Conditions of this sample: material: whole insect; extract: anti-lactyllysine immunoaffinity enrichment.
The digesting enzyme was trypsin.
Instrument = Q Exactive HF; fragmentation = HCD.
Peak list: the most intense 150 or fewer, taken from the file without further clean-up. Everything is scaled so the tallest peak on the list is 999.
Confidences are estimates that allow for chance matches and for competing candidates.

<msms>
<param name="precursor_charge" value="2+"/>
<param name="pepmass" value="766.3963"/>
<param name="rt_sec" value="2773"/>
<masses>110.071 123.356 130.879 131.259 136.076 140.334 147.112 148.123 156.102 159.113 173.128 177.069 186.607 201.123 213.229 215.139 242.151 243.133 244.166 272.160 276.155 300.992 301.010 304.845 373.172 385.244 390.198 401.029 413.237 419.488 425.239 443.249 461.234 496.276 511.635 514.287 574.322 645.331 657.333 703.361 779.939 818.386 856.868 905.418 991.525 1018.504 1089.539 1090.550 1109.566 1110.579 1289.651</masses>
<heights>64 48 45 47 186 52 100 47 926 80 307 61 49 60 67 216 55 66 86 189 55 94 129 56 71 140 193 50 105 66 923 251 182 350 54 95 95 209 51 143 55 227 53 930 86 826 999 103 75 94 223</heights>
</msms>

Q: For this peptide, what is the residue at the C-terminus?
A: K, lysine.

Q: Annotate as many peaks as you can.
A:
147.112,y1 +K
276.155,y2 +E
390.198,y3 +N
461.234,y4 +A
574.322,y5 +L
703.361,y6 +E
818.386,y7 +D
905.418,y8 +S
1018.504,y9 +L
1089.539,y10 +A
1289.651,y11 +K(+72.02)
645.331,y11(2+)
243.133,b2 +EL
443.249,b3 +K(+72.02)
514.287,b4 +A
373.172,y3-NH3
425.239,b3-H2O
496.276,b4-H2O
215.139,a2
173.128,int LS-CO
201.123,int LS
244.166,int K(+72.02)A-CO
272.160,int K(+72.02)A
385.244,int LK(+72.02)A
1090.550,y10 iso1

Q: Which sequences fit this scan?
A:
- ELK(+72.02)ALSDELANEK - 90%

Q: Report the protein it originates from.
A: Apolipophorins (LOC113210405, A0A9C6UD72, Frankliniella occidentalis), residues 2530 to 2542 (shared; other genes: 2).

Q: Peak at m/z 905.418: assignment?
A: At m/z 905.418: y8, corresponding to the last 8 residues (SDELANEK), charge 1+.

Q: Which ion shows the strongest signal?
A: For m/z 1089.539, the assignment is y10: the last 10 residues (ALSDELANEK), charge 1+.